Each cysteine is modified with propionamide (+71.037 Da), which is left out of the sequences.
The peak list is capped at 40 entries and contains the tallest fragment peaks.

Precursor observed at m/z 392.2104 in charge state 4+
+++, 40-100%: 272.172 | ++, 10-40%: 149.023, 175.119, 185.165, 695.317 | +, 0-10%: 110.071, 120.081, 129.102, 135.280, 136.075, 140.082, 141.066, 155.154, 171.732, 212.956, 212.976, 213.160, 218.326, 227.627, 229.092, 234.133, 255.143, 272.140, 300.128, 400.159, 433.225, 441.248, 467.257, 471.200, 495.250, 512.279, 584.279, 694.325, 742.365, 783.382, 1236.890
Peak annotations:
mz,ion
272.17,y2
175.12,y1
185.17,a2
471.20,int AHFD
110.07,H immonium
400.16,int HFD
512.28,b6
300.13,int GGNA
441.25,b5
229.09,int GGN
255.14,y2-NH3
742.37,y6
213.16,b2
120.08,F immonium
Best candidate: IVGGNAAQLAHFDPR - fairly high
PTMs: none
Elemental formula: C69H108N22O20
Calculated monoisotopic mass: 1564.8110 Da
Precursor mass error: +0.9 ppm
Share of listed intensity explained: 64%
Bond coverage: 6 of 14
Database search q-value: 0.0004
Organism: Bos taurus
Observed mass: 1564.812 Da

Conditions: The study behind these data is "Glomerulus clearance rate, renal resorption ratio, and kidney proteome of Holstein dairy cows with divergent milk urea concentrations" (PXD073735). This sample is of Bos taurus origin. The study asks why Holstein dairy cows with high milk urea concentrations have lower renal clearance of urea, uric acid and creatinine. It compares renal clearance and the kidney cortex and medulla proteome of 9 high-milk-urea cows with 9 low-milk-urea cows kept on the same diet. Proteins were subjected to digestion with trypsin. Analysis was carried out on Q Exactive HF.